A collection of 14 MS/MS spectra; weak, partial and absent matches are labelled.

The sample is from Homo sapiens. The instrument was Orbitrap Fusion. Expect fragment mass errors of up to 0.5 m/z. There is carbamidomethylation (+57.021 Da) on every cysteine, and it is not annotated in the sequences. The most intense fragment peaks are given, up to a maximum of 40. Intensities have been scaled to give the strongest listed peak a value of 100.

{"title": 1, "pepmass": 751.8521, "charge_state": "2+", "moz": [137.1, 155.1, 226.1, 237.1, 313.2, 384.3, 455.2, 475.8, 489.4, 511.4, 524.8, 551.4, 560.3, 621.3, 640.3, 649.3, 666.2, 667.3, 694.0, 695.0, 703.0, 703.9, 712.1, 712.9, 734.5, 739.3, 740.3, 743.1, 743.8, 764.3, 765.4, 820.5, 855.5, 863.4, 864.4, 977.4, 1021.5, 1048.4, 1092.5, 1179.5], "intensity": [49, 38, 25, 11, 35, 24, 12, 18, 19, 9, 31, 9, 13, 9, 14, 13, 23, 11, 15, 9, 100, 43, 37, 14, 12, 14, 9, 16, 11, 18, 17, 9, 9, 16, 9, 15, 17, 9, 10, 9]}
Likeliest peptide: SR(+10)S(ph)DIDVNAAASAK(+8) - probable, 90%; or S(ph)R(+10)SDIDVNAAASAK(+8) - unlikely, 10%
Elemental formula: C44[13C]12H98N13[15N]6O26P | Mass error: +0.3 ppm | Intensity explained: 73% | Protein: CLIP-associating protein 1 (CLASP1, Q7Z460) | Protein's organism: Homo sapiens
Annotated peaks (best match): 155.1 [y1 +K(+8)], 313.2 [y3 +SA], 384.3 [y4 +A], 455.2 [y5 +A], 640.3 [y7 +NA], 739.3 [y8 +V], 649.3 [b5], 764.3 [b6 +D], 863.4 [b7 +V], 977.4 [b8 +N], 489.4 [b8++], 1048.4 [b9 +A], 524.8 [b9++], 560.3 [b10++ +A], 137.1 [y1-H2O], 237.1 [b2-NH3], 666.2 [b6-H3PO4], 1021.5 [b10-H3PO4], 511.4 [b10-H3PO4++], 1092.5 [b11-H3PO4], 1179.5 [b12-H3PO4], 621.3 [a5], 226.1 [a2 or y2], 703.0 [precursor-H3PO4++], 743.1 [precursor-H2O++], 667.3 [b6-H3PO4 isotope], 864.4 [b7 isotope]

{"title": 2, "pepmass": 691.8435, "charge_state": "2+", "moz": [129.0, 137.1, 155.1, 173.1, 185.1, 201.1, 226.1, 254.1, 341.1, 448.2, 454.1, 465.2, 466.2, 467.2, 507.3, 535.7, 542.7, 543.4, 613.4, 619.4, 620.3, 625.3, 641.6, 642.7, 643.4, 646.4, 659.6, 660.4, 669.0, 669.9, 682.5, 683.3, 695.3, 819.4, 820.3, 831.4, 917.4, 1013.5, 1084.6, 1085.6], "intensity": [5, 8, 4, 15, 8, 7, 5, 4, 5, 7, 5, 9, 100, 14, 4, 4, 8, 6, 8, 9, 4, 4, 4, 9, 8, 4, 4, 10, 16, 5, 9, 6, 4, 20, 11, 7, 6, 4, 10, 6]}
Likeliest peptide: TVAS(ph)IK(+8)NDPPSR(+10) - confident, 99%
Elemental formula: C42[13C]12H94N11[15N]6O22P | Mass error: +0.2 ppm | Intensity explained: 65% | Protein: Kinesin-like protein KIF2A (KIF2A, O00139) | Protein's organism: Homo sapiens
Annotated peaks: 185.1 [y1 +R(+10)], 466.2 [y4 +PPS], 695.3 [y6 +ND], 831.4 [y7 +K(+8)], 201.1 [b2 +TV], 917.4 [b8], 448.2 [y4-H2O], 1084.6 [y10-H3PO4], 542.7 [y10-H3PO4++], 341.1 [b4-H3PO4], 454.1 [b5-H3PO4], 819.4 [b8-H3PO4], 173.1 [a2], 660.4 [a6], 642.7 [precursor-H3PO4++], 467.2 [y4 isotope], 820.3 [b8-H3PO4 isotope], 1085.6 [y10-H3PO4 isotope]

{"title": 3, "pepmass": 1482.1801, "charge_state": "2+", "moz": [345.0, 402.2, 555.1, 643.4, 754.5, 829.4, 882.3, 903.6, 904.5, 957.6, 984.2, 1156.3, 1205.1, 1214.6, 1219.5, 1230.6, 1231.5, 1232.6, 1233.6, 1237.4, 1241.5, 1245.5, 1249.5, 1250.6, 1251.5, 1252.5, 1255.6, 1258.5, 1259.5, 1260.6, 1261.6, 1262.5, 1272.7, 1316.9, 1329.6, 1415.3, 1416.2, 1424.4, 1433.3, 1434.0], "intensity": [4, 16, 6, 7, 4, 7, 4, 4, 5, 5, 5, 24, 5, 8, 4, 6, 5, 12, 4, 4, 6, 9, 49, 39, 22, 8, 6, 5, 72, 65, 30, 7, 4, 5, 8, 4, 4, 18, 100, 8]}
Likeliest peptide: none found

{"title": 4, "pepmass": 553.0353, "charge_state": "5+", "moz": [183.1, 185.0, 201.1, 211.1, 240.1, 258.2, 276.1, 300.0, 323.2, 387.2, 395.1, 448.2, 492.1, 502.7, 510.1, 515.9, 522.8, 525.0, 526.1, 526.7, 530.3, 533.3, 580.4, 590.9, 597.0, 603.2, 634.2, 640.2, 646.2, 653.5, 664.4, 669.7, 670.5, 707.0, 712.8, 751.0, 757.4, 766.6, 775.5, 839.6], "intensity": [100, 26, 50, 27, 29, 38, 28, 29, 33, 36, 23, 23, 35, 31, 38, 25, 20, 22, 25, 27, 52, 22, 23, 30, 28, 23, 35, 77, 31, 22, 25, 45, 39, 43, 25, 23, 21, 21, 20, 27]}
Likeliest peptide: EVS(ph)DDEAEEKEDKEEEKEKEEK - confident, 99%
Elemental formula: C108H174N27O55P | Mass error: +0.5 ppm | Intensity explained: 28% | Protein: Heat shock protein HSP 90-alpha (HSP90AA1, P07900) | Protein's organism: Homo sapiens
Annotated peaks: 276.1 [y2 +EK], 533.3 [y4 +KE], 525.0 [y8++], 653.5 [y10++ +KE], 775.5 [y12++ +ED], 839.6 [y13++ +K], 603.2 [y14+++ +E], 646.2 [y15+++ +E], 669.7 [y16+++ +A], 712.8 [y17+++ +E], 766.6 [y12-H2O++], 211.1 [b2-H2O], 201.1 [a2]

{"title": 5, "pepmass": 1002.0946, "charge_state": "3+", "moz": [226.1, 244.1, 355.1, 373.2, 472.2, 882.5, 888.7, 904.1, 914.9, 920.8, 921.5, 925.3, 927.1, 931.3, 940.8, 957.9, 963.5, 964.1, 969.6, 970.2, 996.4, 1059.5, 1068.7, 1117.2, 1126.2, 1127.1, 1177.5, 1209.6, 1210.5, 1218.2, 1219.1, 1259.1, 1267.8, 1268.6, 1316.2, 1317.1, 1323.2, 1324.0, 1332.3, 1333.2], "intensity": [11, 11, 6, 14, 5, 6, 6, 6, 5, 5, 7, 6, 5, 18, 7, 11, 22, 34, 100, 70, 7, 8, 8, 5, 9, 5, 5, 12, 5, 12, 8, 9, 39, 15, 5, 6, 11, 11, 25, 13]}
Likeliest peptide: no reliable match

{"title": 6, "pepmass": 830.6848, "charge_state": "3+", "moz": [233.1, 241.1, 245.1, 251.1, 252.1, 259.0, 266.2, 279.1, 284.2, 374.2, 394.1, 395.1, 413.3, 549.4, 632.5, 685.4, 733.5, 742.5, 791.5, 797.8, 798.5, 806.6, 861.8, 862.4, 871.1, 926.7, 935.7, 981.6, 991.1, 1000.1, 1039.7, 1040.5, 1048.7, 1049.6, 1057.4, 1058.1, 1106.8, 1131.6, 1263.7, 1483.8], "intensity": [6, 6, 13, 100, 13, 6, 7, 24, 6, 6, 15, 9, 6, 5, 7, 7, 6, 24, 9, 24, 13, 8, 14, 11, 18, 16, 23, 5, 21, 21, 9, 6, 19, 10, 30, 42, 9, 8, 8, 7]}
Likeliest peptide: DYDEEEQGYDS(ph)EK(+8)EK(+8)K(+8)EEK(+8) - confident, 99%
Elemental formula: C75[13C]24H149N16[15N]8O47P | Mass error: +0.5 ppm | Intensity explained: 59% | Protein: Serine/arginine-rich splicing factor 11 (SRSF11, Q05519) | Protein's organism: Homo sapiens
Annotated peaks: 284.2 [y2 +EK(+8)], 413.3 [y3 +E], 549.4 [y4 +K(+8)], 685.4 [y5 +K(+8)], 791.5 [y12++], 1106.8 [y17++], 279.1 [b2 +DY], 394.1 [b3 +D], 1039.7 [b16++], 266.2 [y2-H2O], 1263.7 [y10-H3PO4], 632.5 [y10-H3PO4++], 1483.8 [y12-H3PO4], 742.5 [y12-H3PO4++], 806.6 [y13-H3PO4++], 871.1 [y14-H3PO4++], 935.7 [y15-H3PO4++], 1000.1 [y16-H3PO4++], 1057.4 [y17-H3PO4++], 251.1 [a2], 798.5 [precursor-H3PO4+++]

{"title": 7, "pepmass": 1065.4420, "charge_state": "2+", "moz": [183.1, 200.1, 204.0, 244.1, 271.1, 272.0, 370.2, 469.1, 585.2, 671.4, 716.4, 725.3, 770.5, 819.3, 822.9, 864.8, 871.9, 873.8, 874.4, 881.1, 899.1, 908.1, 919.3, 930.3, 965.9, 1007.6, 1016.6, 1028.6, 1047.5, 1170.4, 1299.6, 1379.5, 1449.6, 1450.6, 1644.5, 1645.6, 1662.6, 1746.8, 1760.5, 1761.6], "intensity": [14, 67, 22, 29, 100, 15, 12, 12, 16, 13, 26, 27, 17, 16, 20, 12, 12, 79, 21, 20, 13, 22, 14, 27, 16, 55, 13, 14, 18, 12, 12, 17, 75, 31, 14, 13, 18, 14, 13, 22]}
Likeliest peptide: no confident match

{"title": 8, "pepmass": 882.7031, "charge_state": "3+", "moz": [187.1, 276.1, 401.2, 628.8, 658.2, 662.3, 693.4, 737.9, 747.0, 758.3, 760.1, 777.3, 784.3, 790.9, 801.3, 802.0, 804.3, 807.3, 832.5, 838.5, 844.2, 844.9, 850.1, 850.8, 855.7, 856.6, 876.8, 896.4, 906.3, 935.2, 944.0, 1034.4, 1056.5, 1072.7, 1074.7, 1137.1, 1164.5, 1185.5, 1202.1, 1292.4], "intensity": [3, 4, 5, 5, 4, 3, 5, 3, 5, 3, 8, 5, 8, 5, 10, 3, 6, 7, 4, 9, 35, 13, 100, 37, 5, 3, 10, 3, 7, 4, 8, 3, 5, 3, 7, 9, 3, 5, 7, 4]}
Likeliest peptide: ERDKEVS(ph)DDEAEEKEDKEEEK - confident, 99%
Elemental formula: C102H165N28O52P | Mass error: +0.4 ppm | Intensity explained: 56% | Protein: Heat shock protein HSP 90-alpha (HSP90AA1, P07900) | Protein's organism: Homo sapiens
Annotated peaks: 276.1 [y2 +EK], 662.3 [y5 +KEE], 777.3 [y6 +D], 1034.4 [y8 +KE], 1292.4 [y10 +EE], 747.0 [y12++ +EA], 804.3 [y13++ +D], 401.2 [b3 +ERD], 658.2 [b5 +KE], 737.9 [y12-H2O++], 1074.7 [y18-H3PO4++], 1056.5 [b9-H3PO4], 1185.5 [b10-H3PO4], 628.8 [b11-H3PO4++], 693.4 [b12-H3PO4++], 944.0 [b16-H3PO4++], 1072.7 [b18-H3PO4++], 1137.1 [b19-H3PO4++], 801.3 [b20-H3PO4+++], 850.1 [precursor-H3PO4+++], 876.8 [precursor-H2O+++]

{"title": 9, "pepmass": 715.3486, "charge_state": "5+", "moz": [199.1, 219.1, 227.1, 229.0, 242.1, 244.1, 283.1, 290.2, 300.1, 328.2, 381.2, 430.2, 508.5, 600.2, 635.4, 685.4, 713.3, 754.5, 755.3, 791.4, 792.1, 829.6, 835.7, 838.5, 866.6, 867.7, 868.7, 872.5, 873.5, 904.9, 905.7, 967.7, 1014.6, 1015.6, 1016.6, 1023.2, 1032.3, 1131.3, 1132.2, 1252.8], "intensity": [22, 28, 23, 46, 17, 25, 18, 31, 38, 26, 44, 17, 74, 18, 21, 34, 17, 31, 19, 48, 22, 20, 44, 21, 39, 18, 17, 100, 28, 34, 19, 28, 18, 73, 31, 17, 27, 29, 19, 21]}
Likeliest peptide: no reliable match

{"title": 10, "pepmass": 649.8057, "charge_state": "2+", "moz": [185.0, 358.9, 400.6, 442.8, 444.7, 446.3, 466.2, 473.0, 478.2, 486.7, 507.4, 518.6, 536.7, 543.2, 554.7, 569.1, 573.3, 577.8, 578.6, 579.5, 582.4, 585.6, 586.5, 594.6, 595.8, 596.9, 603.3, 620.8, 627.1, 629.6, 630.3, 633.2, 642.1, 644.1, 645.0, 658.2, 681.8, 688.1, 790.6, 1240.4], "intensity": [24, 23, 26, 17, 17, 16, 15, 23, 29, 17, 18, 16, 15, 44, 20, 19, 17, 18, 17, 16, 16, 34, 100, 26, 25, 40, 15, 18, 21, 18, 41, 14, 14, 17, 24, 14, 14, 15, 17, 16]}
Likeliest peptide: M(ox)VT(ph)AVASALSSR(+10) - confident, 98%
Elemental formula: C43[13C]6H90N11[15N]4O21PS | Mass error: -0.6 ppm | Intensity explained: 19% | Protein: Hemoglobin subunit gamma-1 (HBG1, P69891) | Protein's organism: Homo sapiens
Annotated peaks: 185.0 [y1 +R(+10)], 358.9 [y3 +SS], 543.2 [y5 +AL], 630.3 [y6 +S], 400.6 [y8++ +VA], 658.2 [b7-H3PO4]

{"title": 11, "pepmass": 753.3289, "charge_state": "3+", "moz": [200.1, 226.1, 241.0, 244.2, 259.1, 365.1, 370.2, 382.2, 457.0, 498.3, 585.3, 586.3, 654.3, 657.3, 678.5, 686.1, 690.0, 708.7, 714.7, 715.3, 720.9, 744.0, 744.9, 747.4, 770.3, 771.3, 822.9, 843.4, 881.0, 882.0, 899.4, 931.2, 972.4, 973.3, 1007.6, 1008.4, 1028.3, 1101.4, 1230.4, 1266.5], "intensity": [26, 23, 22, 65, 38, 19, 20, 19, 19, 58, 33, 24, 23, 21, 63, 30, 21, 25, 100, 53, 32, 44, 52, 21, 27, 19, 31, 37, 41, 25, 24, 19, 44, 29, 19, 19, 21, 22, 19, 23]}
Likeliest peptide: KAQAVSEEEEEEEGKS(ph)SSPK - possible, 50%; or KAQAVSEEEEEEEGKSSS(ph)PK - possible, 40%
Protein: ATP-dependent RNA helicase DDX24 (DDX24, Q9GZR7) | Protein's organism: Homo sapiens
Annotated peaks (best match): 244.2 [y2 +PK], 770.3 [y7], 899.4 [y8 +E], 1028.3 [y9 +E], 708.7 [y12++ +EEE], 881.0 [y15++ +SEE], 200.1 [b2 +KA], 498.3 [b5 +QAV], 843.4 [b8 +SEE], 972.4 [b9 +E], 1101.4 [b10 +E], 1230.4 [b11 +E], 744.9 [b13++ +EE], 226.1 [y2-H2O], 382.2 [b4-NH3], 1007.6 [b19-H3PO4++], 585.3 [b6 or y5], 720.9 [precursor-H3PO4+++], 747.4 [precursor-H2O+++], 973.3 [b9 isotope]

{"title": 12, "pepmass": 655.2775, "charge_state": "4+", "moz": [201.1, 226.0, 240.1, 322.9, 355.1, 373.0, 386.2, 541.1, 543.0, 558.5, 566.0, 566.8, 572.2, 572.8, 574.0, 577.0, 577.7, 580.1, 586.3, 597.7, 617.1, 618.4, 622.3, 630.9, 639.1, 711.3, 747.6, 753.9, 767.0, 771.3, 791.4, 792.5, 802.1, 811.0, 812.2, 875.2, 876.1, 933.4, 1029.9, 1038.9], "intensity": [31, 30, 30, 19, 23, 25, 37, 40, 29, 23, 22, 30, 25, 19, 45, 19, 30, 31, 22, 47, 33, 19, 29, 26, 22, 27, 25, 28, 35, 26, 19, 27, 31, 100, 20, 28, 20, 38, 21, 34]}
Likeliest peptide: unassigned

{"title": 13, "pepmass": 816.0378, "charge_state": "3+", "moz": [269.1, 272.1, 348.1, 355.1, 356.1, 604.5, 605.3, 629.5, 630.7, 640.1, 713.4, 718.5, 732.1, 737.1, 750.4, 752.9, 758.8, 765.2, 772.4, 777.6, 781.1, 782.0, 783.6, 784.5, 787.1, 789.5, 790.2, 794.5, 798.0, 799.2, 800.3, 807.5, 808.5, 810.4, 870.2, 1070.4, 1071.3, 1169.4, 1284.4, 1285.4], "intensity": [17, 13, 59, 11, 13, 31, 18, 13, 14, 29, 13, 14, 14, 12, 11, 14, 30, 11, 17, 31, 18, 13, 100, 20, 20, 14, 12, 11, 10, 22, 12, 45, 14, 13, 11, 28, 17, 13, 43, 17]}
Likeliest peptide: unidentified

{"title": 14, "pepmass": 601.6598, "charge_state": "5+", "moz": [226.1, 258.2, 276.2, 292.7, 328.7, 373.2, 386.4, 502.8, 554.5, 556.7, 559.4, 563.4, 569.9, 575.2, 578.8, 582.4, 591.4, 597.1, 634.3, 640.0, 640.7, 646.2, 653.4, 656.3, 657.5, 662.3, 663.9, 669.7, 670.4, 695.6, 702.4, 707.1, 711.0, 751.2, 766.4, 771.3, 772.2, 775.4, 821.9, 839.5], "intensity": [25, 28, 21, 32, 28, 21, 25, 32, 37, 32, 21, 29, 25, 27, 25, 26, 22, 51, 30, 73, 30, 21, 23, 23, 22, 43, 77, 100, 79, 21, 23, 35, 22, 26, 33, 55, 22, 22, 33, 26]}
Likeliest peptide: DKEVS(ph)DDEAEEKEDKEEEKEKEEK - confident, 99%
Elemental formula: C118H191N30O59P | Mass error: +0.7 ppm | Intensity explained: 40% | Protein: Heat shock protein HSP 90-alpha (HSP90AA1, P07900) | Protein's organism: Homo sapiens
Annotated peaks: 276.2 [y2 +EK], 662.3 [y5 +EKE], 711.0 [y11++], 775.4 [y12++ +E], 839.5 [y13++ +K], 646.2 [y15+++ +EE], 669.7 [y16+++ +A], 751.2 [y18+++ +DE], 373.2 [b3 +DKE], 258.2 [y2-H2O], 226.1 [b2-H2O], 656.3 [b6-H3PO4], 328.7 [b6-H3PO4++], 771.3 [b7-H3PO4], 386.4 [b7-H3PO4++], 582.4 [precursor-H3PO4^5], 772.2 [b7-H3PO4 isotope]